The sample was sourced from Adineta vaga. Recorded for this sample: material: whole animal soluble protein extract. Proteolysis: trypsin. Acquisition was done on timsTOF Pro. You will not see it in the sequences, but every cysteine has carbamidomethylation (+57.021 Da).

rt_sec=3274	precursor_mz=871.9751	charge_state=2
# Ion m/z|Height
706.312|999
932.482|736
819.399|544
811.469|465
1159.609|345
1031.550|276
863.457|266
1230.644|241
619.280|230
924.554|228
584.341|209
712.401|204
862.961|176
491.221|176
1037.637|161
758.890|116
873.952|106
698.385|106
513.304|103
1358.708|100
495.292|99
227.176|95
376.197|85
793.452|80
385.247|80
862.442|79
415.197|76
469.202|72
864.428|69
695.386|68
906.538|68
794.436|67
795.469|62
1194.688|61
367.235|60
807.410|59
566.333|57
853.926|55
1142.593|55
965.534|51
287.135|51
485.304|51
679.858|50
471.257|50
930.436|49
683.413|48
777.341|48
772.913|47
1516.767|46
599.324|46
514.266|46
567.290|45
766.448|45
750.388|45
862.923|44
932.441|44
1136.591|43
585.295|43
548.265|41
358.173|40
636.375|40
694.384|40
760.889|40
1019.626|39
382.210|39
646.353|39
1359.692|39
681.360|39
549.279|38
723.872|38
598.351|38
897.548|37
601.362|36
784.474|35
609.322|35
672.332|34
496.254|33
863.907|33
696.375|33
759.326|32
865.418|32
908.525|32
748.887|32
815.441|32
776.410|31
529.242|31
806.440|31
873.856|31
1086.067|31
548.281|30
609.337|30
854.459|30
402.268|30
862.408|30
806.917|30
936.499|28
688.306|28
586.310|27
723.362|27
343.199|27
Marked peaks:
| m/z | ion |
|---|---|
| 376.20 | y3 +SNR |
| 491.22 | y4 +D |
| 619.28 | y5 +Q |
| 706.31 | y6 +S |
| 819.40 | y7 +L |
| 932.48 | y8 +L |
| 1031.55 | y9 +V |
| 1159.61 | y10 +Q |
| 1230.64 | y11 +A |
| 1358.71 | y12 +Q |
| 679.86 | y12^2 |
| 1516.77 | y14 +AS |
| 758.89 | y14^2 |
| 815.44 | y15^2 +L |
| 227.18 | b2 +LL |
| 385.25 | b4 +AS |
| 513.30 | b5 +Q |
| 584.34 | b6 +A |
| 712.40 | b7 +Q |
| 811.47 | b8 +V |
| 924.55 | b9 +L |
| 1037.64 | b10 +L |
| 688.31 | y6-18 |
| 1142.59 | y10-17 |
| 806.92 | y15-17^2 |
| 367.24 | b4-18 |
| 495.29 | b5-18 |
| 566.33 | b6-18 |
| 694.38 | b7-18 |
| 793.45 | b8-18 |
| 794.44 | b8-17 |
| 906.54 | b9-18 |
| 1019.63 | b10-18 |
| 862.96 | precursor-18^2 |
| 863.46 | precursor-17^2 |
| 287.14 | ASQ internal |
| 358.17 | ASQA internal |
| 415.20 | SQAQ internal |
Assignment: LLASQAQVLLSQDSNR
Est. probability: 99%
Modified residues: none; Monoisotopic mass: 1741.9323 Da; Precursor error: +1.9 ppm; Cleavages seen: 12 of 15; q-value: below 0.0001; Precursor neutral mass: 1741.936 Da; Order taken from the database: A3-S4, S14-R16